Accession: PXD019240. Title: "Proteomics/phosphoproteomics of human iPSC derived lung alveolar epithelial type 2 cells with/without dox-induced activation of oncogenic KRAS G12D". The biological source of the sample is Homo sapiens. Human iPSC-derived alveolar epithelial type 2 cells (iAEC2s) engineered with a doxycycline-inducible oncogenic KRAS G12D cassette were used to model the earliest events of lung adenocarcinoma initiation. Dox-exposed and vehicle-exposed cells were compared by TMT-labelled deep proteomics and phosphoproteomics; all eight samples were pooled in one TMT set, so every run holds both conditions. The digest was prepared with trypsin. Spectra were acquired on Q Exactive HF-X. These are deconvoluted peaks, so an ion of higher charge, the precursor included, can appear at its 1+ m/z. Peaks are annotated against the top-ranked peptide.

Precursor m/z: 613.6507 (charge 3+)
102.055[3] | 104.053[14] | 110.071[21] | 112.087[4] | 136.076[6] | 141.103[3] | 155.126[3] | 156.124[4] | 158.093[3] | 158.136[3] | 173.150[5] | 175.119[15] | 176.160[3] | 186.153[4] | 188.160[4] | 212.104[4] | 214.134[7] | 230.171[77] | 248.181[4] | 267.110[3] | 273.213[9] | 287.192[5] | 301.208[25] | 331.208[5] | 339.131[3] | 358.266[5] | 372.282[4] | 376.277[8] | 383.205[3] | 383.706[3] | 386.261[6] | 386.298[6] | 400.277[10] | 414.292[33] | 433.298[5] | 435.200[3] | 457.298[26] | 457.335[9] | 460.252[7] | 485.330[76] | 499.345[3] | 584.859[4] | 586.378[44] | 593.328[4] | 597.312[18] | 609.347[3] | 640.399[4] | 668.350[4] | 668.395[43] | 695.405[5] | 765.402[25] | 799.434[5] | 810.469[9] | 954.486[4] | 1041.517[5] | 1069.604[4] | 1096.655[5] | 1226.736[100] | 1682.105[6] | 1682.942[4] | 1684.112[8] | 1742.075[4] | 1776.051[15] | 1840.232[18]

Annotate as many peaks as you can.
imm(E) at 102.055, imm(M) at 104.053, imm(H) at 110.071, imm(R-NH3) at 112.087, y1-NH3 at 158.093, y1 at 175.119, tag ion at 230.171, b1 at 287.192, y3 at 331.208, a2 at 372.282, y7++ at 383.205, b2 at 400.277, PAHE internal at 435.200, b3 at 457.298, y4 at 460.252, y5 at 597.312, a5 at 640.399, y6 at 668.350, b5 at 668.395, y7 at 765.402, b6 at 799.434

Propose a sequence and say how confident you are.
(+229.16)-GLGPNMSSTPAHEVGR [secure]

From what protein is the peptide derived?
Peregrin (BRPF1, P55201), residues 873 to 888.

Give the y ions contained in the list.
y1, y3, y4, y5, y6 and y7.